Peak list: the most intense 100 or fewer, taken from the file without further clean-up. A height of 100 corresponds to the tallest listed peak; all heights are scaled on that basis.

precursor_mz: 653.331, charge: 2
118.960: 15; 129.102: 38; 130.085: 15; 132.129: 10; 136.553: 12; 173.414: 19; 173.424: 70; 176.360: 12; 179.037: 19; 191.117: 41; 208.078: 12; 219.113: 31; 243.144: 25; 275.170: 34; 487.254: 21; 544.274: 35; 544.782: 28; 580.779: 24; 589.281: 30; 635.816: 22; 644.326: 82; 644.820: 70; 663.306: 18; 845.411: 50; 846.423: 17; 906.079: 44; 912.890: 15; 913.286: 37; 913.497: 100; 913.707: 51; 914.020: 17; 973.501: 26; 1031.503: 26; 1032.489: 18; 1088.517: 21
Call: AFNKSDRPDGAK (prob. 99%)
Theoretical neutral mass: 1304.6473 Da; Matched intensity: 42%; Bond coverage: 7 of 11; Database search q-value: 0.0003; Species: [Clostridium] asparagiforme; Order not shown by the fragments: A1-F2, S5-D6, P8-D9, A11-K12
Fragment assignments: 644.326 = precursor-H2O++ | 845.411 = y8 | 191.117 = a2 | 129.102 = y1-H2O | 544.274 = y10++ | 275.170 = y3 | 219.113 = b2 | 973.501 = y9 | 1031.503 = b9 | 243.144 = NK internal | 1088.517 = b10 | 487.254 = y5 | 663.306 = b6 | 130.085 = y1-NH3

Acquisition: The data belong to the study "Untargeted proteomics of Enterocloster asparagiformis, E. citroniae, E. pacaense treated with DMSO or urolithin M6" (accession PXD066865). Sample details: material: cell lysate; treatment: vehicle (DMSO); time: 4 h. Digestion protease: trypsin. Instrument of acquisition: Orbitrap Fusion.